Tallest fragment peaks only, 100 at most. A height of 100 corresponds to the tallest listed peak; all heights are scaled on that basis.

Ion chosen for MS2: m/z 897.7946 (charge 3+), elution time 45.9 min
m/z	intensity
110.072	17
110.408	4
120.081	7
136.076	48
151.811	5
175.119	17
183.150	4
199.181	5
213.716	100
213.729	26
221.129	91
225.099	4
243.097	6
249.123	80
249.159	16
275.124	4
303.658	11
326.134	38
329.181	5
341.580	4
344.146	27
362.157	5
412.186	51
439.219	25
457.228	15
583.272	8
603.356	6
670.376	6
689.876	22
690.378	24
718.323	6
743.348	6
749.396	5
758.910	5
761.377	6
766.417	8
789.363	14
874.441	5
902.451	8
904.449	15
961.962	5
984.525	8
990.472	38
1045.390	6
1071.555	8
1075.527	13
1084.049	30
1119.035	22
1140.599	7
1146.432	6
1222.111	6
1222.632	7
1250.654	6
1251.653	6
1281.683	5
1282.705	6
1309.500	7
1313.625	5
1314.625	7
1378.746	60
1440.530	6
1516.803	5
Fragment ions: y(5) at 603.36, y(6) at 766.42, y(8) at 984.53, y(9) at 1071.56, y(11) at 1281.68, y(12) at 1378.75, y(12)(2+) at 689.88, y(19)(2+) at 1084.05, y(20)(2+) at 1140.60, b(2) at 249.12, b(3) at 412.19, b(11) at 1313.63, y(6)-NH3 at 749.40, a(2) at 221.13, int SH at 225.10, int HH at 275.12, int SHH-H2O at 344.15, int SHH at 362.16, imm. H at 110.07, imm. F at 120.08, imm. Y at 136.08, y(12)(2+) iso1 at 690.38, b(11) iso1 at 1314.63
Hits:
  TFYIAEQVSHHPPISAFYVSNRK, 90%
PTMs: none; Formula: C125H183N33O34; Monoisotopic mass: 2690.3605 Da; Mass error: +0.5 ppm; Intensity explained: 52%; From protein: Oxysterol-binding protein-related protein 8 (OSBPL8, Q9BZF1); Protein positions: 505-527; Neutral mass: 2690.362 Da; Order not fixed by the main ion series: T1-F2, A5-H11, P13-I14, A16-F17, V19-K23

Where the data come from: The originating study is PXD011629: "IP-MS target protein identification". The sample: material: SDS-PAGE gel band of immunoprecipitate; treatment: immunoprecipitation with monoclonal antibody; extract: antibody pull-down, in-gel digest. Proteins were cut into peptides with trypsin. The data were collected using HCD fragmentation.